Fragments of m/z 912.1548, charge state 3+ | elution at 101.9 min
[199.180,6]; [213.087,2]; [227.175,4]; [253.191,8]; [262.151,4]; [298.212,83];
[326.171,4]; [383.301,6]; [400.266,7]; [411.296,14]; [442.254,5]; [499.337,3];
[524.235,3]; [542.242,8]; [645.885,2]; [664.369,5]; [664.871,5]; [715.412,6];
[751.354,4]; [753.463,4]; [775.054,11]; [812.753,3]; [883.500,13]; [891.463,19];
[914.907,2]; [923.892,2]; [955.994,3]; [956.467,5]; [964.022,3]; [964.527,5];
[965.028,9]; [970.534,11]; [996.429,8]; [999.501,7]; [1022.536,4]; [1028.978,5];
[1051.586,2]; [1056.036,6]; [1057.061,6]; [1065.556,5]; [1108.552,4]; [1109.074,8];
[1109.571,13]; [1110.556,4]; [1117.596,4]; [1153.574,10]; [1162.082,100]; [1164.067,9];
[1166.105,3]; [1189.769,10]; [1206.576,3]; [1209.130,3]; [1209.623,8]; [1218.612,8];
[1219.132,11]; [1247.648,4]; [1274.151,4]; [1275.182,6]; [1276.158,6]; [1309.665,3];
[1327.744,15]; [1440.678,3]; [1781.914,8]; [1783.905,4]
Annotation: 199.180 is internal IL-CO; 213.087 is internal PD; 227.175 is internal IL; 298.212 is b3; 326.171 is internal LPD; 383.301 is a4; 400.266 is y3; 411.296 is b4; 442.254 is y8²⁺; 499.337 is y4; 542.242 is internal PDLSE; 664.369 is y12²⁺; 664.871 is y12²⁺ isotope; 715.412 is y6; 812.753 is y22³⁺; 883.500 is y8; 891.463 is y16²⁺; 955.994 is y17²⁺; 970.534 is y9; 999.501 is y18²⁺; 1056.036 is y19²⁺; 1117.596 is y10; 1153.574 is y21-NH3²⁺; 1162.082 is y21²⁺; 1209.623 is y22-H2O²⁺; 1218.612 is y22²⁺; 1275.182 is y23²⁺; 1327.744 is y12; 1781.914 is y16
Peptide call: AILLPDLSEPNNEPLFSPASEVPRK with an M+1 precursor - 90%
Precursor neutral mass: 2733.443 Da (M+1 peak)
Order taken from the database: A1-I2, P5-D6, P10-E13, P14-L15, P18-A19, S20-E21, P23-K25

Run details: The biological material was derived from Homo sapiens. Recorded for this sample: strain: U2OS; treatment: hydroxyurea; time: 2 h; extract: His10-SUMO-2 conjugate purification (denaturing). Proteins were cut into peptides with trypsin. Fragmentation by HCD.